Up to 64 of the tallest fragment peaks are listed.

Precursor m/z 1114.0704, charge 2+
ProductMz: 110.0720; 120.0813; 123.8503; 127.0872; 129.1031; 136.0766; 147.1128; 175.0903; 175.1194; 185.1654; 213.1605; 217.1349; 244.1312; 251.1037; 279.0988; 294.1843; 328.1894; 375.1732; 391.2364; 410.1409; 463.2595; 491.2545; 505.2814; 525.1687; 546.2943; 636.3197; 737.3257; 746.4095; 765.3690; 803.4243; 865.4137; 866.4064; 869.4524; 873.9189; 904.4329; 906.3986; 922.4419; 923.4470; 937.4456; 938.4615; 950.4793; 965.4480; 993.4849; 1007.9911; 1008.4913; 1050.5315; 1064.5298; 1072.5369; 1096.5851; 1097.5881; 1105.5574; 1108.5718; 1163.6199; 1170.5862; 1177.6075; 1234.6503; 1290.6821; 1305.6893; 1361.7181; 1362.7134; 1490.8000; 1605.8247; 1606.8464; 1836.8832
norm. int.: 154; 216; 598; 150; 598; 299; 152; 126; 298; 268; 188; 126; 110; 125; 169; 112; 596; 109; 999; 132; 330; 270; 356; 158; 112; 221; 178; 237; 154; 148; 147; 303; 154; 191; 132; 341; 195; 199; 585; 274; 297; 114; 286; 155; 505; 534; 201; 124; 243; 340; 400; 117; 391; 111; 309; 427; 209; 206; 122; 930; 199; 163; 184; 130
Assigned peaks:
120.0813: immonium F
129.1031: y1-H2O
136.0766: immonium Y
147.1128: y1
185.1654: a2
213.1605: b2
244.1312: int DK
251.1037: int DY-CO
279.0988: int DY
294.1843: y2
328.1894: b3
375.1732: int MDK
391.2364: y3
410.1409: int DYM
463.2595: a4
491.2545: b4
505.2814: y4
525.1687: int DYMD
636.3197: y5
737.3257: b6
765.3690: y6
803.4243: y15²⁺
865.4137: b7
866.4064: y7
904.4329: b8-H2O
922.4419: b8
923.4470: b8 13C
937.4456: y8
950.4793: y17²⁺
993.4849: b9
1007.9911: y18²⁺
1050.5315: y9
1105.5574: parent-NH3²⁺
1163.6199: y10
1177.6075: b11
1234.6503: y11
1290.6821: b12
1305.6893: y12
1361.7181: b13
1362.7134: y13
1490.8000: y14
1605.8247: y15
1836.8832: b17
Top candidate: LVDYMDKGAAIIATEMNPFK (99%)
Modified residues: none
Calculated monoisotopic mass: 2226.1065 Da
Error: +8.9 ppm
Explained intensity: 72%
Bond coverage: 18 of 19
Neutral mass: 2226.126 Da
Stretches of unproven order: L1-V2

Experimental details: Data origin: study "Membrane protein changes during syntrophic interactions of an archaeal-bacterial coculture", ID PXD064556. Species in the dataset: Nitratidesulfovibrio vulgaris str. Hildenborough and Methanococcus maripaludis S2. The sample: material: whole cells; medium: CCMA medium, anaerobic, 37 °C; time: stationary phase. Protease used: trypsin. Which instrument and fragmentation? Orbitrap Exploris 480 and HCD.